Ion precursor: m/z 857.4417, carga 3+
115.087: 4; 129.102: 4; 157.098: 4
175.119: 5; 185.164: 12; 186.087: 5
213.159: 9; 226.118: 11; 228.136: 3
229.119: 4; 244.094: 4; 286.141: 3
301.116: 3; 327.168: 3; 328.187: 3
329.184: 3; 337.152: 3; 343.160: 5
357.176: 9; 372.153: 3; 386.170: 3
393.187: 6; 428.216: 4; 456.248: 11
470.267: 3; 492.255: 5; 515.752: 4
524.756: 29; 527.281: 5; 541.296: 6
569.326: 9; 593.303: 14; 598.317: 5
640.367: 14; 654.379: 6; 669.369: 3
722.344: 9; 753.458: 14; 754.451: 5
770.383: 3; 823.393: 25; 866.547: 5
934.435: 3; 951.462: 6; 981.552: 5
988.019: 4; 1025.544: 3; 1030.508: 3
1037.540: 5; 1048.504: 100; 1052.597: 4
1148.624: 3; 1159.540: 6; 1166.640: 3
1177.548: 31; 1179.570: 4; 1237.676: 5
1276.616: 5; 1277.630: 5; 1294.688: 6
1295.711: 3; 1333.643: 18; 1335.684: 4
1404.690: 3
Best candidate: VLDGAIALLDANAGVEPQTETVW[+31.9898]R (fairly confident)
Modifications: dioxidation on W23 | Calculated mass: 2569.3024 Da | Mass error: +0.3 ppm | Bonds covered: 21 of 23 | Measured neutral mass: 2569.303 Da
Fragment ions:
m/z 129.102: internal-GV-28
m/z 157.098: internal-GV
m/z 175.119: y1
m/z 185.164: a2
m/z 186.087: internal-AN
m/z 213.159: b2
m/z 226.118: internal-PQ
m/z 228.136: internal-AGV
m/z 229.119: internal-LD
m/z 244.094: internal-DGA
m/z 286.141: internal-LDG
m/z 301.116: internal-DAN
m/z 327.168: internal-PQT
m/z 328.187: b3
m/z 357.176: internal-LDGA
m/z 372.153: internal-DANA
m/z 393.187: y2
m/z 456.248: b5
m/z 492.255: y3
m/z 515.752: y8-18(2+)
m/z 524.756: y8(2+)
m/z 569.326: b6
m/z 593.303: y4
m/z 640.367: b7
m/z 722.344: y5
m/z 753.458: b8
m/z 823.393: y6
m/z 866.547: b9
m/z 934.435: y7-17
m/z 951.462: y7
m/z 981.552: b10
m/z 1030.508: y8-18
m/z 1048.504: y8
m/z 1052.597: b11
m/z 1148.624: b12-18
m/z 1159.540: y9-18
m/z 1166.640: b12
m/z 1177.548: y9
m/z 1179.570: y22(2+)
m/z 1237.676: b13
m/z 1276.616: y10
m/z 1277.630: y10+i
m/z 1294.688: b14
m/z 1333.643: y11
m/z 1404.690: y12

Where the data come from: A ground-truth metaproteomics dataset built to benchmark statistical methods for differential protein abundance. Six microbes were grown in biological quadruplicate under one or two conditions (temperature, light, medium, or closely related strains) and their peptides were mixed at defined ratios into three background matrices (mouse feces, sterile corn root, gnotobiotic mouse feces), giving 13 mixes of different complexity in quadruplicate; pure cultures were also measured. Digested with trypsin. Fragmentation: HCD; instrument: Orbitrap Exploris 480.